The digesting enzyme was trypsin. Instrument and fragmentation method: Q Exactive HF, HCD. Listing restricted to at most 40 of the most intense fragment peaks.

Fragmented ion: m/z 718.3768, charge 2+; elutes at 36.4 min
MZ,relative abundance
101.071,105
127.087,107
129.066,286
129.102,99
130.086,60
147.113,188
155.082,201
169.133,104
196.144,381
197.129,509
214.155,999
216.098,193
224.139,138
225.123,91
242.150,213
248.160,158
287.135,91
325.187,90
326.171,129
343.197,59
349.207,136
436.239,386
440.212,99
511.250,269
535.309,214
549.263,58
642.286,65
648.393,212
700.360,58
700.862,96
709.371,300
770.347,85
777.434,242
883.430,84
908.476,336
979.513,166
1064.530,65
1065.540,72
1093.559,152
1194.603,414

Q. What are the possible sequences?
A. QITNAMEIVSTTK
Probability correct: 99%

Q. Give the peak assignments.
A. a1 101.071, y1-18 129.102, y1-17 130.086, y1 147.113, a2 214.155, int(TN) 216.098, b2-18 224.139, b2-17 225.123, b2 242.150, y2 248.160, int(TNA) 287.135, b3-18 325.187, b3-17 326.171, b3 343.197, y3 349.207, y4 436.239, b4-17 440.212, b5-17 511.250, y5 535.309, b6-17 642.286, y6 648.393, precursor-18^2 709.371, b7-18 770.347, y7 777.434, b8-18 883.430, y8 908.476, y9 979.513, y10 1093.559, y11 1194.603